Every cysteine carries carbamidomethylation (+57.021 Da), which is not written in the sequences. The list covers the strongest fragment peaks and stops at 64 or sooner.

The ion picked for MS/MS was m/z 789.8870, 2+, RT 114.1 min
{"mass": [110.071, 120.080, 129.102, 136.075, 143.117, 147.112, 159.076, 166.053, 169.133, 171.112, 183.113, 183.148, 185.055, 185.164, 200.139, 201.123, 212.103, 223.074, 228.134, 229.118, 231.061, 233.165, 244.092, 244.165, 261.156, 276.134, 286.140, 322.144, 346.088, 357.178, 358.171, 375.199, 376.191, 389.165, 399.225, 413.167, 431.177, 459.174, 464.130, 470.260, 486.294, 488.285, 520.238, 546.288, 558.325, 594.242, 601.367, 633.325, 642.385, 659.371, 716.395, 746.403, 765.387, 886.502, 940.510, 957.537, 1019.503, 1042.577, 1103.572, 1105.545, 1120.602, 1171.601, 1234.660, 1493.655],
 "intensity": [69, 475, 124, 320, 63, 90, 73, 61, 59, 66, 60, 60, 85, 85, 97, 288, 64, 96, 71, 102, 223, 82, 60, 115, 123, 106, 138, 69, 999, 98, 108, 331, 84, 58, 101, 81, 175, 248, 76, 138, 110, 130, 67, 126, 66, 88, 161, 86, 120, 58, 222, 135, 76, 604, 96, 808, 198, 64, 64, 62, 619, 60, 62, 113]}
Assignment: N[Deamidated]DDLYAGIDLINNK
Confidence: 98%
PTMs: deamidation on N1
Chemical formula: C68H107N17O26
Matched intensity: 65%
Backbone bonds with an ion: 11 of 13
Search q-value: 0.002
Source protein: Ribosome hibernation promotion factor (hpf, Q99VM3)
Species: Staphylococcus aureus
Annotated peaks: b3 at 346.088 | y9 at 957.537 | y10 at 1120.602 | y8 at 886.502 | y3 at 375.199 | imm(Y) at 136.075 | internal DL-CO at 201.123 | b4 at 459.174 | b2 at 231.061 | y6 at 716.395 | a4 at 431.177 | y5 at 601.367 | internal GID at 286.140 | y4 at 488.285 | y1-H2O at 129.102 | y2 at 261.156 | y3-NH3 at 358.171 | internal DL at 229.118 | internal GIDL at 399.225 | internal AGID at 357.178 | internal IN-CO at 200.139 | y9-NH3 at 940.510 | y1 at 147.112 | internal IN at 228.134 | internal GI at 171.112 | y10-NH3 at 1103.572 | internal GI-CO at 143.117

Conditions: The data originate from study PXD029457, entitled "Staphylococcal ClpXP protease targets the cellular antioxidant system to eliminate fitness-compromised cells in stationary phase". The sample under study is from Staphylococcus aureus. For digestion, trypsin was used. Spectra were acquired on Orbitrap Fusion Lumos.